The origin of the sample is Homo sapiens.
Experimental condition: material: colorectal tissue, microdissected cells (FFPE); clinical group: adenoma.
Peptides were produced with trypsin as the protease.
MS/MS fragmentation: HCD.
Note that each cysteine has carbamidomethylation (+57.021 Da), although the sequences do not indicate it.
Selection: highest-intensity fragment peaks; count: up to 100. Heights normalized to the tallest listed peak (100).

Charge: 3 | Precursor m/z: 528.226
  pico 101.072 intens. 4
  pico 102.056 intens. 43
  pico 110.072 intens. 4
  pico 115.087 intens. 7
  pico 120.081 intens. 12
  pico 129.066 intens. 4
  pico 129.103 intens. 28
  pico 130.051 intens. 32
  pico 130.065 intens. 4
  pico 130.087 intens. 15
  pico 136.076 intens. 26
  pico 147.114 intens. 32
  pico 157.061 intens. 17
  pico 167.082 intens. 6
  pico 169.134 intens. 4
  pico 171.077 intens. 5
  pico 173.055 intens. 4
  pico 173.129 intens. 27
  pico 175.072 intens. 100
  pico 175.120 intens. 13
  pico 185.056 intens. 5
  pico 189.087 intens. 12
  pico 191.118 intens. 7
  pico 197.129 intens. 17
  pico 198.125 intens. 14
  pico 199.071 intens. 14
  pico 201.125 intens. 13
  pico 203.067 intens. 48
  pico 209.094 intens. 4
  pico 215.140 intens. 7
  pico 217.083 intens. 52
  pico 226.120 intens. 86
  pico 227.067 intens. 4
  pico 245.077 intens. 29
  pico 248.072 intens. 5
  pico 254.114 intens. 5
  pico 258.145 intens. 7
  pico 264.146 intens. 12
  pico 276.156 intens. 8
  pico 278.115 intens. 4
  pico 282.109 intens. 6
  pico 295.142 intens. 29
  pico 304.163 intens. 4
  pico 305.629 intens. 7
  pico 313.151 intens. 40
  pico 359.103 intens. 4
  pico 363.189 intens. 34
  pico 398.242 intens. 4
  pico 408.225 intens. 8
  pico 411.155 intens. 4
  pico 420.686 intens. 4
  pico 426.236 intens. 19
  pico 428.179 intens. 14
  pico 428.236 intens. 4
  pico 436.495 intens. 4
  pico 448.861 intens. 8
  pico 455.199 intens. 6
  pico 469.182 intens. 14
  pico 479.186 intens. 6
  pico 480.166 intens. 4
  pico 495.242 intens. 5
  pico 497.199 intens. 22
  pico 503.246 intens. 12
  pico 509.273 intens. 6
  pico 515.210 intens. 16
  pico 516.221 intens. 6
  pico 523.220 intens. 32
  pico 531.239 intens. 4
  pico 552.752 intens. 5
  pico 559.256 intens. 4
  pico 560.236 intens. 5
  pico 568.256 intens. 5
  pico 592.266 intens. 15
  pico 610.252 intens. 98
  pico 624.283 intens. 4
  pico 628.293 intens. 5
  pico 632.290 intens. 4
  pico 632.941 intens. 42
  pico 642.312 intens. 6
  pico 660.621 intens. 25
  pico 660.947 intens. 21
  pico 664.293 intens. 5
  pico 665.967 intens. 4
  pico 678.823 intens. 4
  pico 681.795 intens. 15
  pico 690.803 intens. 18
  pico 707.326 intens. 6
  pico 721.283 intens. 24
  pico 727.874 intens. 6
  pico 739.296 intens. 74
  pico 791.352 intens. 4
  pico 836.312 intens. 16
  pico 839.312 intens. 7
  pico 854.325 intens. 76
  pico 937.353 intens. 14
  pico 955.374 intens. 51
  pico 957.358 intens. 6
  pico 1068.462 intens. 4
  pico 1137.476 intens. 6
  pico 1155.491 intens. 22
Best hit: DSPQSLTDESCSEK
Confidence: 99%
Mods: only the fixed ones
Molecular formula: C61H99N17O30S
Calculated mass: 1581.6464 Da
Matched intensity: 74%
Bonds covered: 11 of 13
Source protein: Melanophilin (MLPH, Q9BV36)
Location: 222-235
Neutral mass: 1581.656 Da
Labelled peaks:
175.072	a(2)
610.252	y(5)
226.120	PQ internal
854.325	y(7)
739.296	y(6)
217.083	TD internal
955.374	y(8)
203.067	b(2)
102.056	imm. E
313.151	SPQ internal
363.189	y(3)
523.220	y(4)
147.114	y(1)
245.077	DE internal
295.142	SPQ-H2O internal
129.103	y(1)-H2O
173.129	SL-CO internal
721.283	y(6)-H2O
1155.491	y(10)
497.199	b(5)-H2O
426.236	PQSL internal
690.803	y(12)++
197.129	LT-H2O internal
836.312	y(7)-H2O
515.210	b(5)
130.087	y(1)-NH3
681.795	y(12)-H2O++
469.182	y(8)-H2O++
199.071	TD-H2O internal
198.125	PQ-CO internal
428.179	b(4)
937.353	y(8)-H2O
201.125	SL internal
189.087	TD-CO internal
276.156	y(2)
305.629	y(5)++
258.145	y(2)-H2O
215.140	LT internal
1137.476	y(10)-H2O
642.312	PQSLTD internal
282.109	b(3)-H2O
185.056	b(2)-H2O
628.293	b(6)
248.072	SC internal
1068.462	y(9)
227.067	DE-H2O internal
411.155	b(4)-NH3
101.072	imm. Q